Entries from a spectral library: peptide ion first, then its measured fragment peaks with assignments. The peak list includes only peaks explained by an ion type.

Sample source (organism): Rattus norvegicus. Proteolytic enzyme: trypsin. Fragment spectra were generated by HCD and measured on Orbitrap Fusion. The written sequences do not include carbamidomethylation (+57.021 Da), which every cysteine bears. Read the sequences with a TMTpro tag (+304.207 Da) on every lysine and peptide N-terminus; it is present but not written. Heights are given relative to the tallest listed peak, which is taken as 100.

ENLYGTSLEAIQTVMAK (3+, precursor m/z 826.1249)
136.076 28 imm. Y
173.128 13 int. SL-CO
201.087 4 int. EA
201.123 15 int. SL
212.103 23 int. QT-H2O
230.114 9 int. QT
242.150 7 int. IQ
243.134 15 int. LE
305.214 14 whole tag
314.171 9 int. LEA
330.166 12 int. SLE
401.203 5 int. SLEA
434.257 15 b1
451.320 100 y1
522.357 78 y2
548.300 21 b2
633.389 8 a3
653.397 91 y3
661.383 70 b3
752.465 30 y4
796.451 7 a4
824.447 55 b4
853.513 24 y5
881.468 29 b5
954.520 4 a6
964.504 6 b6-H2O
964.546 4 y6-NH3
981.571 12 y6
982.515 26 b6
1051.537 35 b7-H2O
1069.547 28 b7
1164.619 7 b8-H2O
1182.631 11 b8
1311.673 23 b9
1382.710 27 b10
1495.792 7 b11
How sure: near certain, 99%

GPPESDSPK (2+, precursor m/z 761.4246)
305.215 44 whole tag
324.156 10 int. PPE
334.241 13 a1
362.236 90 b1
411.187 4 int. PPES
429.161 4 int. PESD
451.320 35 y1
459.289 6 b2
526.214 22 int. PPESD
528.346 4 a3
532.284 8 y7^2
548.373 100 y2
580.809 36 y8^2
613.247 11 int. PPESDS
617.393 7 y3-H2O
635.405 83 y3
657.389 8 a4
685.384 25 b4
750.432 8 y4
752.417 8 prec-H2O^2
772.417 6 b5
837.463 22 y5
869.429 4 b6-H2O
887.443 62 b6
946.481 5 a7
948.493 4 y6-H2O
956.465 7 b7-H2O
974.474 26 b7
1063.560 17 y7
1142.602 5 y8-H2O
1160.612 48 y8
How sure: near certain, 99%

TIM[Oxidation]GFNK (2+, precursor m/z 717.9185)
120.081 3 imm. F
305.214 31 whole tag
378.267 10 a1
406.262 45 b1
451.320 30 y1
491.351 39 a2
501.336 5 b2-H2O
519.346 24 b2
548.337 3 y2-NH3
565.363 21 y2
602.383 8 b3-CH4SO
659.405 5 b4-CH4SO
666.381 7 b3
685.918 100 prec-CH4SO^2
708.912 2 prec-H2O^2
712.431 6 y3
769.452 20 y4
806.474 10 b5-CH4SO
842.478 2 a5
852.489 19 y5-CH4SO
870.469 2 b5
916.487 4 y5
920.515 10 b6-CH4SO
965.573 12 y6-CH4SO
984.511 2 b6
How sure: near certain, 99%